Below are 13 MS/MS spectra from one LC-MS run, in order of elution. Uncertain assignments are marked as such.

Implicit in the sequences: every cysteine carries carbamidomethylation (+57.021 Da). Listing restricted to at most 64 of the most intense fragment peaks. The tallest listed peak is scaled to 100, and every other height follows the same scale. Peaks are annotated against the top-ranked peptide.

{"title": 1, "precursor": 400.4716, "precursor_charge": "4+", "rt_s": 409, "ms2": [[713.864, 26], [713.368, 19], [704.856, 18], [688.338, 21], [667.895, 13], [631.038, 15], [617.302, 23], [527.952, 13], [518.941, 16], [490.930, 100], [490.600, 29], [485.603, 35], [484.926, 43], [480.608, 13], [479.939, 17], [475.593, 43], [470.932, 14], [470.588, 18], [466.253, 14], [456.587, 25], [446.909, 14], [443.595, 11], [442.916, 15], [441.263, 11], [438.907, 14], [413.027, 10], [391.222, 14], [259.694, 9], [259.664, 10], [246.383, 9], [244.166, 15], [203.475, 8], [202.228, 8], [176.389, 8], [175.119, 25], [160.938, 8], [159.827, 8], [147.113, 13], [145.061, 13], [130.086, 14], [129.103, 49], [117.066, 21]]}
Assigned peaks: nothing assigned
Candidate: none found
Neutral mass: 1597.857 Da

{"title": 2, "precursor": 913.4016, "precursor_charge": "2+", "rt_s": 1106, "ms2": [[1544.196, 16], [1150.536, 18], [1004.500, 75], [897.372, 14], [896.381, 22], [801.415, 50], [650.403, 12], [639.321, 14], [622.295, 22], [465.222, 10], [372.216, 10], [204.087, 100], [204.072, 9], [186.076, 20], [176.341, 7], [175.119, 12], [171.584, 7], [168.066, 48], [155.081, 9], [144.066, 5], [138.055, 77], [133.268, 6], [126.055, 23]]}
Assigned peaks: nothing assigned
Candidate: not identified
Neutral mass: 1824.789 Da

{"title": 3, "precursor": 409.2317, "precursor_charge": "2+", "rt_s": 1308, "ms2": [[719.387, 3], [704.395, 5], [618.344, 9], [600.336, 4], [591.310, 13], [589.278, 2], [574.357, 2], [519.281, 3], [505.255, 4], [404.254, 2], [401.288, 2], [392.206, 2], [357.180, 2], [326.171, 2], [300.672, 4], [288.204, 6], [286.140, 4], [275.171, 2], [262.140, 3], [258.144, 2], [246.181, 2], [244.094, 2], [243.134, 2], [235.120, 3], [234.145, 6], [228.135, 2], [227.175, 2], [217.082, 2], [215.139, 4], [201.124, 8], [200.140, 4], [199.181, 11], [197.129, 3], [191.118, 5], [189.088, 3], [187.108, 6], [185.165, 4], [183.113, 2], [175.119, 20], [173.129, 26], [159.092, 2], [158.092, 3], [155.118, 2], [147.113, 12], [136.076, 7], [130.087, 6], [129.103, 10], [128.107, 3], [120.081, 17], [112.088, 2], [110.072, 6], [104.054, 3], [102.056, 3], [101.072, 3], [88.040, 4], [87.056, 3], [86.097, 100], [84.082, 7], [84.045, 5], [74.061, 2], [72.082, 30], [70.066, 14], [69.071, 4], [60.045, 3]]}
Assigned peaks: nothing assigned
Candidate: unidentified
Neutral mass: 816.449 Da

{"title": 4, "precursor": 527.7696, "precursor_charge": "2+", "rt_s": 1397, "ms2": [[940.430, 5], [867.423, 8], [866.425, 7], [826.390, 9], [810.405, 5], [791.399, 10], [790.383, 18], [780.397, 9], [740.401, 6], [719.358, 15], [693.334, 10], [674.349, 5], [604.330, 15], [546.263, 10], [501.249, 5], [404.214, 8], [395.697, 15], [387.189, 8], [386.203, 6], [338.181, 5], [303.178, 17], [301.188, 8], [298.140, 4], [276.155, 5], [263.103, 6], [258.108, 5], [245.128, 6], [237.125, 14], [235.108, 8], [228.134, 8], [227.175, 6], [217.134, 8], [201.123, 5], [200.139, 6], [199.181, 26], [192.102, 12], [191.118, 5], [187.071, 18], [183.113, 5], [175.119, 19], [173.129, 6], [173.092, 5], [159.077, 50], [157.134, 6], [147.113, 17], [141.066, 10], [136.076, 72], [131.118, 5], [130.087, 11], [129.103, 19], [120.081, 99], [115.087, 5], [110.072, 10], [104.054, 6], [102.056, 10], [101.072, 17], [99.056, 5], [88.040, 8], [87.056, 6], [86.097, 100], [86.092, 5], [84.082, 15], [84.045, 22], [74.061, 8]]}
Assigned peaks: nothing assigned
Candidate: unassigned
Neutral mass: 1053.525 Da

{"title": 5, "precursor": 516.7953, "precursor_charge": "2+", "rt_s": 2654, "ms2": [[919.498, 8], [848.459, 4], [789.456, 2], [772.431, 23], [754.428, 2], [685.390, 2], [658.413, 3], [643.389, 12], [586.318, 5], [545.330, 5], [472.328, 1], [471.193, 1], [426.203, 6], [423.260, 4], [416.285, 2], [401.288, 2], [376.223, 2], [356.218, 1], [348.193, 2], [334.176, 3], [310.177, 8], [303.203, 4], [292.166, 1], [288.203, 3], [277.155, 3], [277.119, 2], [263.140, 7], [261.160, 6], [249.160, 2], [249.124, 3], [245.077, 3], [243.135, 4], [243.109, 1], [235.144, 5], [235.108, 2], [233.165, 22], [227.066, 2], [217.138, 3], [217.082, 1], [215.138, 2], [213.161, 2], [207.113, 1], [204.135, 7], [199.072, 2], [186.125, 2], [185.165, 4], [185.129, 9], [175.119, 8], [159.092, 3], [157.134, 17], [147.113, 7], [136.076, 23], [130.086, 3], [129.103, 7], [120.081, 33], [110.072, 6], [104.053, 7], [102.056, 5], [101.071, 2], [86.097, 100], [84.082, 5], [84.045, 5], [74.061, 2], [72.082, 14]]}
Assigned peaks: nothing assigned
Candidate: not identified
Neutral mass: 1031.576 Da

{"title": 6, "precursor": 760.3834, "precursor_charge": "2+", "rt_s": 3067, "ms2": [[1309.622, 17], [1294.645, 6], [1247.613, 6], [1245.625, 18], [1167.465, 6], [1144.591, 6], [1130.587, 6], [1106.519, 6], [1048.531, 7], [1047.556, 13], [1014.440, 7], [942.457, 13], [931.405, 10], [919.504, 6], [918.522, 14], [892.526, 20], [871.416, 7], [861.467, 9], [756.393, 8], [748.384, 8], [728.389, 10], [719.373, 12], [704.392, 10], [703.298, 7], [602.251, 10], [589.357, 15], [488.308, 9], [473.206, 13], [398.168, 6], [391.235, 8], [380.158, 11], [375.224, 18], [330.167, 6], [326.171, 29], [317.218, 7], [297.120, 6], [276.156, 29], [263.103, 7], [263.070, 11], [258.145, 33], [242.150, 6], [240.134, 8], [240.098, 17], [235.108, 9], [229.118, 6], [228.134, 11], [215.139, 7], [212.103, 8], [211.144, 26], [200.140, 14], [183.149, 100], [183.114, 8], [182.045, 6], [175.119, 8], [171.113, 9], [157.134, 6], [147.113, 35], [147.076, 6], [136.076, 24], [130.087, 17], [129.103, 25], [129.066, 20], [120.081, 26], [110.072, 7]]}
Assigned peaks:
y1+ +K: 147.113
y3+ +ID: 375.224
b2+ +QL: 242.150
y1-H2O+: 129.103
y1-NH3+: 130.087
Candidate: QLGMGSEISLEIDK - favoured, 70% / DLEEKWSKEVEK - outside chance, 5% / another sequence or form - outside chance, 25%
Neutral mass: 1518.752 Da

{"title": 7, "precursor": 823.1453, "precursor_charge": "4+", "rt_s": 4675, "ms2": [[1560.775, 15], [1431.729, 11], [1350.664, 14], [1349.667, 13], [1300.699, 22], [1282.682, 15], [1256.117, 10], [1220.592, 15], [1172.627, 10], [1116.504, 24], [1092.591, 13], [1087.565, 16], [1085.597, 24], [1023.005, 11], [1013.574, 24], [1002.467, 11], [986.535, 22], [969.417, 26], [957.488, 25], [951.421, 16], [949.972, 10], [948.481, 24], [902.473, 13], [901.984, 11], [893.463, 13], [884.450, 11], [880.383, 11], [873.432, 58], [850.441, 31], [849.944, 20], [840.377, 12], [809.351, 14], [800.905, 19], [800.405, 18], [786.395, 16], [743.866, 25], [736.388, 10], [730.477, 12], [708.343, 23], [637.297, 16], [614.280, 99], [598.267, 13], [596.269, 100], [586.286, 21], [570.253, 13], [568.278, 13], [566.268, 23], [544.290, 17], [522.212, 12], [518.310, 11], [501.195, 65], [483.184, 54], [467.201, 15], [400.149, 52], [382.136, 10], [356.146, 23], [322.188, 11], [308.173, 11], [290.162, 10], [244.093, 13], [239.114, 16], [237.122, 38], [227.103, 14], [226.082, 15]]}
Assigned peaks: nothing assigned
Candidate: none found
Neutral mass: 3288.552 Da

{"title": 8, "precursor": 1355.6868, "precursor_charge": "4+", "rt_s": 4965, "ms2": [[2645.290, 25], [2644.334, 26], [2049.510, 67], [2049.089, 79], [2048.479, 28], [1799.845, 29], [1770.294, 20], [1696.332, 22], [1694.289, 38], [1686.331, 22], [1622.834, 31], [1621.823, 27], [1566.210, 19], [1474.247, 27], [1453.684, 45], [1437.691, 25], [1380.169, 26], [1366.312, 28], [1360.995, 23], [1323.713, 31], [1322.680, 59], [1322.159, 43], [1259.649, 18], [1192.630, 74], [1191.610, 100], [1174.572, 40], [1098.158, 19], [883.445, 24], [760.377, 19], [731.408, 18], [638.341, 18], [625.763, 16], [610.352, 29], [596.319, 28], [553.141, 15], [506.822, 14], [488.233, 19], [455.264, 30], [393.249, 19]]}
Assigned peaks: nothing assigned
Candidate: no reliable match
Neutral mass: 5418.718 Da

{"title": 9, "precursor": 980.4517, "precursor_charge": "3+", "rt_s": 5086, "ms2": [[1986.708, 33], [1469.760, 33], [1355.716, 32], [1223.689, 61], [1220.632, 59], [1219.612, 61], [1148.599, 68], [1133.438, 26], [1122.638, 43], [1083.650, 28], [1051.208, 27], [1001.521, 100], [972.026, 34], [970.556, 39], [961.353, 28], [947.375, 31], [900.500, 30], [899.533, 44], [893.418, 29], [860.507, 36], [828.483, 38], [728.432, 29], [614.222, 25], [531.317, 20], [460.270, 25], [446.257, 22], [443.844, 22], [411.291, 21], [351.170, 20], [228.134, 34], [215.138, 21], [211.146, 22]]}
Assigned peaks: nothing assigned
Candidate: no reliable match
Neutral mass: 2938.333 Da
Part of the spectrum fits: IGGTYDMTYVTLDILSAK/2 at m/z 981.00, with b3+ 228.134, y8+ 860.507, y10+ 1122.638, y11+ 1223.689, y13+ 1469.760

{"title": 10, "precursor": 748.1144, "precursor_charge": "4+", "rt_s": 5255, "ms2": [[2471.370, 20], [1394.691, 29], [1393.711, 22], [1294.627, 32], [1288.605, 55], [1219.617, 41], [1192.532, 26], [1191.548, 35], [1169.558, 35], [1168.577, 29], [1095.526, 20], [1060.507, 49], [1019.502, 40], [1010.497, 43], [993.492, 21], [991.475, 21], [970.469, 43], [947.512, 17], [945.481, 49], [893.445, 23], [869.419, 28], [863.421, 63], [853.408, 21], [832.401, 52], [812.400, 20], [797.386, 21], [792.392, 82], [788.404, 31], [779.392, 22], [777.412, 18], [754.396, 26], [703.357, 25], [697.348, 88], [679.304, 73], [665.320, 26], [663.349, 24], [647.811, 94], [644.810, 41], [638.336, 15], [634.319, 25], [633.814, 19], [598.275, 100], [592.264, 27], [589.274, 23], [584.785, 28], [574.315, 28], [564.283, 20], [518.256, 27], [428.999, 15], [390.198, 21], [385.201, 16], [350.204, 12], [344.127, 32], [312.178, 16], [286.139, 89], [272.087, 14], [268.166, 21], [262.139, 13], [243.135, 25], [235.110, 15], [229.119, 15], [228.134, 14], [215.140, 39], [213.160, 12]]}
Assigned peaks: nothing assigned
Candidate: no confident match
Neutral mass: 2988.428 Da

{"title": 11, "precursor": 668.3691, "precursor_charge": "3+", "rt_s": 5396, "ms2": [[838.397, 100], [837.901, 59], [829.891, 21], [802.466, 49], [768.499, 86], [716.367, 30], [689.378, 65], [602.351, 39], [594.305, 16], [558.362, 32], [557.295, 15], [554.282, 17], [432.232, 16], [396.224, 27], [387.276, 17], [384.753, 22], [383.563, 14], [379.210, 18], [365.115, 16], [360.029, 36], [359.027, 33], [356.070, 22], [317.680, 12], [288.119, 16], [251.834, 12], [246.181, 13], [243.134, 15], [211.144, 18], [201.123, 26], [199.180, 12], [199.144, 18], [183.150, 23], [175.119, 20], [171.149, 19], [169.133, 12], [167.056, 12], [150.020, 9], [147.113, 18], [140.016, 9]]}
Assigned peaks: nothing assigned
Candidate: unidentified
Neutral mass: 2002.085 Da

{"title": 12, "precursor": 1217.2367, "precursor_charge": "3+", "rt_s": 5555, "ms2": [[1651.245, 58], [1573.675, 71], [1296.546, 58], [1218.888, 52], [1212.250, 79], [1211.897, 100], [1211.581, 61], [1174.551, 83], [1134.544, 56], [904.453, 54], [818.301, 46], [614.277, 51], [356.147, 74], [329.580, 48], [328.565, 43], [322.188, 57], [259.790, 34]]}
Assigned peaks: nothing assigned
Candidate: not identified
Neutral mass: 3648.688 Da

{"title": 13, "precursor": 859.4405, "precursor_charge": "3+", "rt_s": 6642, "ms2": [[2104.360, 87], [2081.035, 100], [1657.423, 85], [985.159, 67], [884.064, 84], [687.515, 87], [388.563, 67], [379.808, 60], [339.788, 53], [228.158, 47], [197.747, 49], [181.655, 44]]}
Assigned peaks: nothing assigned
Candidate: no reliable match
Neutral mass: 2575.300 Da

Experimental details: Proteins were digested with trypsin. Ion dissociation was performed by HCD.